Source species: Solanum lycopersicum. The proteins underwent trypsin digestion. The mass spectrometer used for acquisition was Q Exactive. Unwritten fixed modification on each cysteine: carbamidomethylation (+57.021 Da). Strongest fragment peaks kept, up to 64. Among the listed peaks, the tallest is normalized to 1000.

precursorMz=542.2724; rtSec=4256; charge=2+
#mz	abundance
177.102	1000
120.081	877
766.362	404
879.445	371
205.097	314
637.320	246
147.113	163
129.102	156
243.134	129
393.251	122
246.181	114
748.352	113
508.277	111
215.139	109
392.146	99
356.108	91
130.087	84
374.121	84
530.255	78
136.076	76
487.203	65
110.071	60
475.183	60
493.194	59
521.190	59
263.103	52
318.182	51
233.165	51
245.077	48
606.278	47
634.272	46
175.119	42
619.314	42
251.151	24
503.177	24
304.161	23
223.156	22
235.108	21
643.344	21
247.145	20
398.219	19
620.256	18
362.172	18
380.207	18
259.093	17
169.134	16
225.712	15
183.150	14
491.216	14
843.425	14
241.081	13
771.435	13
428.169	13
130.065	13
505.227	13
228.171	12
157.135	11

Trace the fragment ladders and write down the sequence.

Precursor: m/z 542.2724; charge: 2+; neutral mass: 1082.530 Da.

For the y series, read from the C-terminus and start from water plus a proton (19.018):
y1 147.113: +128.095 = K
y2 246.181: +99.068 = V
y3 393.251: +147.070 = F
y4 508.277: +115.026 = D
y5 637.320: +129.043 = E
y6 766.362: +129.042 = E
y7 879.445: +113.083 = L/I
Intact peptide (MH+) less the final y ion: 204.09 = tentatively F + G, order unknown

b ladder, starting at 1.007 for a proton, read from the N-terminus:
b2 205.097: +204.090 = tentatively F + G, order unknown
b3 318.182: +113.085 = L/I

Combined: <gap 204.090>LEEDFVK. These steps give only the mass of each gap. Any L could be I.

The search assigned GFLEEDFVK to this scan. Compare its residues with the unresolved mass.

Gap 204.090 -> GF (204.090)
The peptide's calculated mass is 1082.528 Da.

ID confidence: 99%
Peaks accounted for: a2 177.102, F immonium 120.081, y6 766.362, y7 879.445, b2 205.097, y5 637.320, y1 147.113, y1-H2O 129.102, int. LE 243.134, y3 393.251, y2 246.181, y6-H2O 748.352, y4 508.277, int. LE-CO 215.139, int. EDF 392.146, int. EED-H2O 356.108, y1-NH3 130.087, int. EED 374.121, int. LEED 487.203, int. EEDF 521.190, int. DF 263.103, b3 318.182, int. ED 245.077, y5-H2O 619.314, int. DF-CO 235.108, int. FV 247.145, int. DFV 362.172, int. EE 259.093, int. EDFV 491.216, int. EE-H2O 241.081, y2-H2O 228.171